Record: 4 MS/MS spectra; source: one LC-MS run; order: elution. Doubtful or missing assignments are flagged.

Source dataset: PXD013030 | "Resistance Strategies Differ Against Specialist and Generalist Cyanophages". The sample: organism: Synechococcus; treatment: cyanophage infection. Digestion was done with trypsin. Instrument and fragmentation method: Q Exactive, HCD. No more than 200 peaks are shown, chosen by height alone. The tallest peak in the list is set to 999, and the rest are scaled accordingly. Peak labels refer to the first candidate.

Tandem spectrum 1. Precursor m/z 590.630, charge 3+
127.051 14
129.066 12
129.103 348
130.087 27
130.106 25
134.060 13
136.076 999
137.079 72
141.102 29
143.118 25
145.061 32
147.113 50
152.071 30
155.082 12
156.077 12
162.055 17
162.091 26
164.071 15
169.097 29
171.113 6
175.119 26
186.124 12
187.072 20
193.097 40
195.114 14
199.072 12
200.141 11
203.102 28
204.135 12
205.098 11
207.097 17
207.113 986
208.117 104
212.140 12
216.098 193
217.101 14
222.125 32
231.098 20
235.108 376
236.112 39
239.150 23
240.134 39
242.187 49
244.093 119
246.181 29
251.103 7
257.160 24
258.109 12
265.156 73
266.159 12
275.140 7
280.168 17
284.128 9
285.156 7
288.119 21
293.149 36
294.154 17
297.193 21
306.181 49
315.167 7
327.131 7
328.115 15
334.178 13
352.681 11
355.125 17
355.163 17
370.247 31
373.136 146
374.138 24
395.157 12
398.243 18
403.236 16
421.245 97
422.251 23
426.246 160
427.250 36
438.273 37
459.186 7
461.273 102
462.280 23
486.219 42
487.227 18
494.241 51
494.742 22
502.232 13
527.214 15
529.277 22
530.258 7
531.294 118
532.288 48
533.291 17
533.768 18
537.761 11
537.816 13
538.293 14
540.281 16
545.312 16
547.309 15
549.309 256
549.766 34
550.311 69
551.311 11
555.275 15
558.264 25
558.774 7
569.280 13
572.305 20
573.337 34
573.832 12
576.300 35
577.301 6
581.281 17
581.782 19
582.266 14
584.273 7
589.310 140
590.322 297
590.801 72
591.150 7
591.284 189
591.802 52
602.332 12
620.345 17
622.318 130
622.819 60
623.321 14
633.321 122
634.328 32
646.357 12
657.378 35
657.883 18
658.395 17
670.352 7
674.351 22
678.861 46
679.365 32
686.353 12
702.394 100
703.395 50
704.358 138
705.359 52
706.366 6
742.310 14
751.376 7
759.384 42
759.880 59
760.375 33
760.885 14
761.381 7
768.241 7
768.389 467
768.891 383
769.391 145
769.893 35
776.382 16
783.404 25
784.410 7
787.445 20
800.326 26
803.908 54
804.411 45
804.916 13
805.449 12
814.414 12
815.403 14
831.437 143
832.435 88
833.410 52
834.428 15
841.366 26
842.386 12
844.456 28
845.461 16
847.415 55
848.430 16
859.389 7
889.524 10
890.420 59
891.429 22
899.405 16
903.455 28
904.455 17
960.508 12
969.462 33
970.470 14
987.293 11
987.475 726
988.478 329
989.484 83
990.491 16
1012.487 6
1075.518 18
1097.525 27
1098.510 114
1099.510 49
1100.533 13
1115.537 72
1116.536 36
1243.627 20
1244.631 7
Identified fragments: -
Candidate peptides: unidentified
Neutral mass: 1768.868 Da

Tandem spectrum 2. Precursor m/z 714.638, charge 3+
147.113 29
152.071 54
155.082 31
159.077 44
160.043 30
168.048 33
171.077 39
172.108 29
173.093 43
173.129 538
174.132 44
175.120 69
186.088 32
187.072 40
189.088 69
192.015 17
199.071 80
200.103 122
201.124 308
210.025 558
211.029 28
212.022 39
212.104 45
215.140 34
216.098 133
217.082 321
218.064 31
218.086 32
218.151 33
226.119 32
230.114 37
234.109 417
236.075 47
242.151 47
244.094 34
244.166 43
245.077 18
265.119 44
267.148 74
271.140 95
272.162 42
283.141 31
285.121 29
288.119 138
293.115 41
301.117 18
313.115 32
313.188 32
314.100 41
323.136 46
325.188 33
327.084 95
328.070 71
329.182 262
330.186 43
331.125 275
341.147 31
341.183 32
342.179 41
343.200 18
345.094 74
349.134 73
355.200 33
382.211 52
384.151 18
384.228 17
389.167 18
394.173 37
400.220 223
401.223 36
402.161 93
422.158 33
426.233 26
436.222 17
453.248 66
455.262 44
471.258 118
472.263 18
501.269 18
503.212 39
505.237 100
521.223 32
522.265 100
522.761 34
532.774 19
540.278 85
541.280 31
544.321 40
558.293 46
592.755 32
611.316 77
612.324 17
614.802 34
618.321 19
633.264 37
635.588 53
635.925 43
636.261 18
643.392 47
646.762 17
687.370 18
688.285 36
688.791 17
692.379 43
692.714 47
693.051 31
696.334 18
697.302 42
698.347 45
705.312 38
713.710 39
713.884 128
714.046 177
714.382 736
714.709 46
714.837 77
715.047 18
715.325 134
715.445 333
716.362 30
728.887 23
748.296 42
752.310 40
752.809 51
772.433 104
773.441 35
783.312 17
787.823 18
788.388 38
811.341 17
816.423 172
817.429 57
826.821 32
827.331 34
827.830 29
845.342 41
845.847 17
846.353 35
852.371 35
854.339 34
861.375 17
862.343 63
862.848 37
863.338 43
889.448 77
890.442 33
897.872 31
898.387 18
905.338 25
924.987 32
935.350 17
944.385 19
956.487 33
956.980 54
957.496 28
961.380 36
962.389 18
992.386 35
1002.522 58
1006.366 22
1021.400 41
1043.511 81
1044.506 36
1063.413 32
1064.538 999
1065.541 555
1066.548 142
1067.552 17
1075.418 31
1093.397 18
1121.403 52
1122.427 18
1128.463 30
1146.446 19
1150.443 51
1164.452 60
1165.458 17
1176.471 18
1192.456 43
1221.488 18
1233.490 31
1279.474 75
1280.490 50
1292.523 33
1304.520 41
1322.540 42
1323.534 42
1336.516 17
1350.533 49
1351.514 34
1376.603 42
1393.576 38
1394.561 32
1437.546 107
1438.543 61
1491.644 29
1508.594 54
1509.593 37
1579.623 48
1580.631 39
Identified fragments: 173.13 [a2], 234.11 [y2], 217.08 [y2-NH3], 201.12 [b2], 331.13 [y3-H2O], 329.18 [b3], 400.22 [b4], 288.12 [TAD internal], 216.10 [y2-H2O], 471.26 [b5], 271.14 [QAA internal], 402.16 [y4-H2O], 540.28 [b6-H2O], 611.32 [b7-H2O], 349.13 [y3], 453.25 [b5-H2O], 862.34 [y17-H2O 2+], 382.21 [b4-H2O], 558.29 [b6], 212.10 [AAS-H2O internal], 698.35 [b8-H2O], 174.13 [a2 M+1], 330.19 [b3 M+1], 1376.60 [b14], 503.21 [y5-H2O], 230.11 [AAS internal], 862.85 [y17-H2O 2+ M+1], 401.22 [b4 M+1], 852.37 [b17-H2O 2+], 313.19 [LQA internal], 826.82 [y16-H2O 2+], 218.09 [y2-NH3 M+1], 521.22 [y5], 541.28 [b6-H2O M+1], 716.36 [b8], 1491.64 [b15], 1176.47 [y11-H2O], 472.26 [b5 M+1], 389.17 [TADT internal], 783.31 [y15-H2O 2+], 861.38 [b17 2+], 612.32 [b7-H2O M+1], 384.23 [LQAA internal]
Candidate peptides: {"SLQAASASAC(+57.02)DKADDETADTN at M+1": 0.90}
Modifications: carbamidomethylation on C10
Molecular formula: C82H133N25O40S
Bonds covered: 12 of 20
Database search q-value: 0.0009
Neutral mass: 2140.892 Da (M+1 peak)

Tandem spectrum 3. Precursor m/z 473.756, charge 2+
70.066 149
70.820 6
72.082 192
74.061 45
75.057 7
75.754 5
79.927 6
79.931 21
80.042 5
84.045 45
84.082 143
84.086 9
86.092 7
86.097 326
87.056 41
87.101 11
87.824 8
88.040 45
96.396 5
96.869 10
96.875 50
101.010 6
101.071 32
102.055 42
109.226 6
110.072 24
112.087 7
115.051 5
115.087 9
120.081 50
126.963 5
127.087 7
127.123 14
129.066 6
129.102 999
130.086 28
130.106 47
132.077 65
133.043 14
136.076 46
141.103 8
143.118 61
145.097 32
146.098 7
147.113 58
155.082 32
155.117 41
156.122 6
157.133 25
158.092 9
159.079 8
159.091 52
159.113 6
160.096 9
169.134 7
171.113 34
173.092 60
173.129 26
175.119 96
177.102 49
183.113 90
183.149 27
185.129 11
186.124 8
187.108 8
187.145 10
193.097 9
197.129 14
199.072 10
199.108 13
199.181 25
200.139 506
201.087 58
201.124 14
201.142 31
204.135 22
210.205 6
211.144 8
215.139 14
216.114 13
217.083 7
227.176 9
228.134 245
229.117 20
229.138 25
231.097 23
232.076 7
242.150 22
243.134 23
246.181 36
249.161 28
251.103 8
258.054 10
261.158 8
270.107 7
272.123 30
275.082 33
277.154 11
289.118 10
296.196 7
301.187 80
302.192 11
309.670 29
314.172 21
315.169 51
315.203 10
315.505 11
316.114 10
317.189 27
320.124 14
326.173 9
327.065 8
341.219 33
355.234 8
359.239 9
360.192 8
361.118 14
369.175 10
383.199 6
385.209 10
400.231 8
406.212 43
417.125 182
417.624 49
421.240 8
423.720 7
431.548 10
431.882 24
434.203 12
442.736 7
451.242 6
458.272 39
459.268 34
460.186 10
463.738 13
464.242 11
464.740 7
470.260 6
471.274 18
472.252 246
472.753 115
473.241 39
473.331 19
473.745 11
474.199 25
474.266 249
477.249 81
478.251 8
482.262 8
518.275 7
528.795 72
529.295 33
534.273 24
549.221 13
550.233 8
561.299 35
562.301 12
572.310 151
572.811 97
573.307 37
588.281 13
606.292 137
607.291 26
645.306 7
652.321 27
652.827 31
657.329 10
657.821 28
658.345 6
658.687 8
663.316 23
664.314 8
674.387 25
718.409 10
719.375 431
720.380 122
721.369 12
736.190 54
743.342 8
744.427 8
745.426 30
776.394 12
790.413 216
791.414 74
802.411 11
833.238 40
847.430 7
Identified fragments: 129.10 [a1], 200.14 [a2], 719.38 [y6], 86.10 [imm(L/I)], 228.13 [b2], 790.41 [y7], 72.08 [imm(V)], 84.08 [imm(K-NH3)], 606.29 [y5], 720.38 [y6 M+1], 477.25 [y4], 791.41 [y7 M+1], 173.09 [EA-CO internal], 147.11 [y1], 201.09 [EA internal], 130.11 [a1 M+1], 84.05 [imm(E-H2O)], 406.21 [y3], 102.06 [imm(E)], 246.18 [y2], 341.22 [b3], 201.14 [a2 M+1], 130.09 [y1-NH3], 607.29 [y5 M+1], 474.20 [LEAC(+57.02) internal], 157.13 [AL-CO internal], 229.14 [b2 M+1], 243.13 [LE internal], 314.17 [ALE internal], 361.12 [EAC(+57.02) internal], 133.04 [imm(C(cam))], 215.14 [LE-CO internal], 588.28 [y5-H2O], 87.10 [imm(L/I) M+1], 185.13 [AL internal], 460.19 [EAC(+57.02)V internal], 385.21 [ALEA internal], 478.25 [y4 M+1], 360.19 [y6 2+], 232.08 [AC(+57.02) internal], 470.26 [b4]
Candidate peptides: {"(+57.02)-VALEAC(+57.02)VK": 0.80}
Neutral mass: 945.497 Da

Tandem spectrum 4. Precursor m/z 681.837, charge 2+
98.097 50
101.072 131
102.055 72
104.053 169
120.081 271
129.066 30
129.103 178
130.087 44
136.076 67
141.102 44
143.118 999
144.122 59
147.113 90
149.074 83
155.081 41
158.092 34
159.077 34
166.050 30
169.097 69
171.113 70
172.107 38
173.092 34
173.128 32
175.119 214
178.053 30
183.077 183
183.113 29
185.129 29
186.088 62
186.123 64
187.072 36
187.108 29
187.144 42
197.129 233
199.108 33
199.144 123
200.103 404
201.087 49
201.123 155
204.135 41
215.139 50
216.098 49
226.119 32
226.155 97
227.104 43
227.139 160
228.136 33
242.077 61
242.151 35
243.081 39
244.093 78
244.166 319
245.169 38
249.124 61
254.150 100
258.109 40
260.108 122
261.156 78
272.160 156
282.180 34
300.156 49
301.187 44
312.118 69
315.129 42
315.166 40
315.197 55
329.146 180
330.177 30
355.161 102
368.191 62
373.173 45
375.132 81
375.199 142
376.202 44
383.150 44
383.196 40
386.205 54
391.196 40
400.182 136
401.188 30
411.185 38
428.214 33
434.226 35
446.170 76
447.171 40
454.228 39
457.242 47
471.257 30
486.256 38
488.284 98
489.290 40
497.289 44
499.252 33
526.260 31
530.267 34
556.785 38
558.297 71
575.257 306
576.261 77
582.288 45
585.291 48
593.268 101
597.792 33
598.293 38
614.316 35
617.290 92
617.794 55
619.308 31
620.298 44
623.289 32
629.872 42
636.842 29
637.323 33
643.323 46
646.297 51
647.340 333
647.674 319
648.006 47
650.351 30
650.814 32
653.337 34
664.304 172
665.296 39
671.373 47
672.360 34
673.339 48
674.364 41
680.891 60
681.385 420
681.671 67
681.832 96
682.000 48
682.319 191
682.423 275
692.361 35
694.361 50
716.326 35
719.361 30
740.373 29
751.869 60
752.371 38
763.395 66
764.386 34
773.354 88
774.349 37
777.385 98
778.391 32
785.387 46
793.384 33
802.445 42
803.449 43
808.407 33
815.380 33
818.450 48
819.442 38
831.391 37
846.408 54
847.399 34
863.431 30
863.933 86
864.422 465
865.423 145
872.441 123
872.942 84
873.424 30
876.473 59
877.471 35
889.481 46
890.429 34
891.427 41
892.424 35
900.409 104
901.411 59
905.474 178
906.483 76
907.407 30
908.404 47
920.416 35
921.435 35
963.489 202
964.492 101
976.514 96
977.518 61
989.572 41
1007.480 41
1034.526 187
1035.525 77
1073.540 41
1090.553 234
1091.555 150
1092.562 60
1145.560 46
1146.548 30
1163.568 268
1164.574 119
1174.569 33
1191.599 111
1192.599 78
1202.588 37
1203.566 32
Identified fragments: 864.42 [y7], 200.10 [b2], 575.26 [y4-H2O], 1163.57 [y10], 175.12 [y1], 963.49 [y8], 1034.53 [y9], 183.08 [b2-NH3], 329.15 [b3], 664.30 [y5], 272.16 [SLA internal], 865.42 [y7 M+1], 400.18 [b4], 101.07 [imm(Q)], 1164.57 [y10 M+1], 964.49 [y8 M+1], 593.27 [y4], 254.15 [SLA-H2O internal], 777.39 [y6], 681.83 [precursor 2+], 576.26 [y4-H2O M+1], 1035.53 [y9 M+1], 102.06 [imm(E)], 312.12 [b3-NH3], 846.41 [y7-H2O], 646.30 [y5-H2O], 300.16 [EAV internal], 1145.56 [y10-H2O], 582.29 [y10 2+], 391.20 [y3], 172.11 [a2], 847.40 [y7-NH3], 158.09 [y1-NH3], 428.21 [QEAV internal], 499.25 [b5], 778.39 [y6 M+1], 471.26 [a5], 401.19 [b4 M+1], 1146.55 [y10-NH3]
Candidate peptides: {"AQEAVSLAW(+15.99)TDR": 0.70}
Neutral mass: 1361.659 Da